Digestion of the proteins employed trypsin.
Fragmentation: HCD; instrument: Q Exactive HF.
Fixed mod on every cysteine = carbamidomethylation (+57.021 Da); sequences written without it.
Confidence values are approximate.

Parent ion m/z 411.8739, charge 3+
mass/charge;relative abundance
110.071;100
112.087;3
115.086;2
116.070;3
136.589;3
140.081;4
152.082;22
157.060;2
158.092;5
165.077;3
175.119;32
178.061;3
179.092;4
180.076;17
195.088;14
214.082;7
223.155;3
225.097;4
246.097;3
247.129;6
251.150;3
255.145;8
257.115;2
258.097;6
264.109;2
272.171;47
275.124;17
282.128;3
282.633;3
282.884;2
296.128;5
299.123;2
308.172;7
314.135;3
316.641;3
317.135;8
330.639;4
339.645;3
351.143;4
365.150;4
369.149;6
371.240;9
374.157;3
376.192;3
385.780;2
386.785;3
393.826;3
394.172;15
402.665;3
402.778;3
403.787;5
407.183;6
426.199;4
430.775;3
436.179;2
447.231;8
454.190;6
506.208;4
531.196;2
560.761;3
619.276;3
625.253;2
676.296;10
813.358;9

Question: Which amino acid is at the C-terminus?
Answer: It is arginine (R).

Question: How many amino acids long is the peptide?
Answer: A total of 12 residues.

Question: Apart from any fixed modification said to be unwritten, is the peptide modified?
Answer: None.

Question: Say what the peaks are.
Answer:
mz,ion
175.12,y1 +R
376.19,y3 +SN
447.23,y4 +A
619.28,y6 +GD
676.30,y7 +G
813.36,y8 +H
407.18,y8++
560.76,y11++ +GHI
308.17,b3 +LGH
158.09,y1-NH3
110.07,immonium H
112.09,immonium R-NH3

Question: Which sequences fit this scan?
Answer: LGHIHGGDASNR (0.99)

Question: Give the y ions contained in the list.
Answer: y1, y3, y4, y6, y7, y8 and y11.